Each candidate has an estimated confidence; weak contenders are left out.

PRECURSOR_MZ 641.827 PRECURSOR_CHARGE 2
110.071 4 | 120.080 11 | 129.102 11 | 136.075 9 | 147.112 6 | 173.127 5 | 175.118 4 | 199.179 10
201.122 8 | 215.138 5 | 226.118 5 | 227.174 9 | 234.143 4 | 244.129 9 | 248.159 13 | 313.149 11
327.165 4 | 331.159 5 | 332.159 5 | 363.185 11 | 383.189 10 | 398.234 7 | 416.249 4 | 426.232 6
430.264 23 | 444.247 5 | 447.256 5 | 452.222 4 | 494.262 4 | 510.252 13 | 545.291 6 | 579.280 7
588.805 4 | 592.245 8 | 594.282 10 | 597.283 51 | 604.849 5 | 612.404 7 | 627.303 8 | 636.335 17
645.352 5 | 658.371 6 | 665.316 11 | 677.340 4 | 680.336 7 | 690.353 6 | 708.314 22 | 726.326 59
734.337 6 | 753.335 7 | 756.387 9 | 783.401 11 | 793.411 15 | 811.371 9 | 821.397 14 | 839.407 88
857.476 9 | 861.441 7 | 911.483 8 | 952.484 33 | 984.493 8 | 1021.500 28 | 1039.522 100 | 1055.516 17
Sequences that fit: {"SGVSLIESFDTK": "99%"}
Mods: none
Calculated mass: 1281.6452 Da
Share of listed intensity explained: 61%
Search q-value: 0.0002
Annotation:
110.071 4 [unknown] | 120.080 11 [F immonium] | 129.102 11 [y1-H2O] | 136.075 9 [unknown] | 147.112 6 [y1] | 173.127 5 [int(SL-CO)] | 175.118 4 [unknown] | 199.179 10 [int(LI-CO)]
201.122 8 [int(SL)] | 215.138 5 [unknown] | 226.118 5 [b3-H2O] | 227.174 9 [int(LI)] | 234.143 4 [unknown] | 244.129 9 [b3] | 248.159 13 [y2] | 313.149 11 [b4-H2O]
327.165 4 [unknown] | 331.159 5 [b4] | 332.159 5 [unknown] | 363.185 11 [y3] | 383.189 10 [unknown] | 398.234 7 [unknown] | 416.249 4 [a5] | 426.232 6 [b5-H2O]
430.264 23 [unknown] | 444.247 5 [b5] | 447.256 5 [unknown] | 452.222 4 [unknown] | 494.262 4 [unknown] | 510.252 13 [y4] | 545.291 6 [unknown] | 579.280 7 [unknown]
588.805 4 [unknown] | 592.245 8 [unknown] | 594.282 10 [unknown] | 597.283 51 [y5] | 604.849 5 [unknown] | 612.404 7 [unknown] | 627.303 8 [unknown] | 636.335 17 [unknown]
645.352 5 [unknown] | 658.371 6 [unknown] | 665.316 11 [unknown] | 677.340 4 [unknown] | 680.336 7 [unknown] | 690.353 6 [unknown] | 708.314 22 [y6-H2O] | 726.326 59 [y6]
734.337 6 [unknown] | 753.335 7 [unknown] | 756.387 9 [unknown] | 783.401 11 [unknown] | 793.411 15 [unknown] | 811.371 9 [unknown] | 821.397 14 [y7-H2O] | 839.407 88 [y7]
857.476 9 [unknown] | 861.441 7 [unknown] | 911.483 8 [unknown] | 952.484 33 [y8] | 984.493 8 [unknown] | 1021.500 28 [unknown] | 1039.522 100 [y9] | 1055.516 17 [unknown]

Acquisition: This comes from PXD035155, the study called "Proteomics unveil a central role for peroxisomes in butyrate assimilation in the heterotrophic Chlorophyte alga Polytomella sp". Organism(s): Polytomella sp. SAG 198.80. Recorded for this sample: strain: SAG 198.80; material: cells; medium: HAP medium with acetate (1 gC/L); time: exponential growth phase. Digestion protease: trypsin. Which instrument? Q Exactive HF.